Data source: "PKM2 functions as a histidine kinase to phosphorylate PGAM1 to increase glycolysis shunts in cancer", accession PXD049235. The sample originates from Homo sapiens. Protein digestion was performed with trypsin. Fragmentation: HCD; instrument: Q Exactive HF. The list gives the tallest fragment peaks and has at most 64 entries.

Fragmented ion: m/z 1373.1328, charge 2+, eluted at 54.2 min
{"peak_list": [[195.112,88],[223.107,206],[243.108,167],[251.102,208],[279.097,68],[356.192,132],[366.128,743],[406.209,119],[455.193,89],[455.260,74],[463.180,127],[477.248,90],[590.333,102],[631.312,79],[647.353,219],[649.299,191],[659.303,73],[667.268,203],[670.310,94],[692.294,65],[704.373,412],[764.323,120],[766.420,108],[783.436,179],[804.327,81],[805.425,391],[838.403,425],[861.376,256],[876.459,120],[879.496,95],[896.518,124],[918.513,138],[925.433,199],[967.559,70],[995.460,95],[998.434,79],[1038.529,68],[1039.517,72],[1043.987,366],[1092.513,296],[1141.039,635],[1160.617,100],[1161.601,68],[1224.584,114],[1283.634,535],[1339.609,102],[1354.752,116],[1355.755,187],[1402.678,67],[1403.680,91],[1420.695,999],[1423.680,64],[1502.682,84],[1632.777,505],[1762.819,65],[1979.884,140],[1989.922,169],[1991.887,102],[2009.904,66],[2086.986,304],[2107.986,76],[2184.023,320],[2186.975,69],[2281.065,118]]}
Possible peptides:
1. SYDVPPPPMEPDHPFYSNISK[+57.0215]DR (0.60)
2. SYDVPPPPMEPDHPFYSNISKD[+57.0215]R (0.10)
The doubt is over which residue is modified.
Measured neutral mass: 2744.251 Da
Fragment matches (first sequence):
* 195.11 = internal-PP
* 223.11 = a(2)
* 251.10 = b(2)
* 279.10 = internal-YD
* 366.13 = b(3)
* 455.19 = internal-PPME
* 631.31 = a(6)
* 649.30 = internal-PPPPME
* 659.30 = b(6)
* 876.46 = y(7)
* 995.46 = y(16)²⁺
* 1039.52 = y(8)
* 1043.99 = y(17)²⁺
* 1092.51 = y(18)²⁺
* 1141.04 = y(19)²⁺
* 1283.63 = y(10)
* 1402.68 = y(11)-H2O
* 1403.68 = y(11)-NH3
* 1420.70 = y(11)
* 1632.78 = y(13)
* 1989.92 = y(16)
* 2086.99 = y(17)
* 2184.02 = y(18)
* 2281.07 = y(19)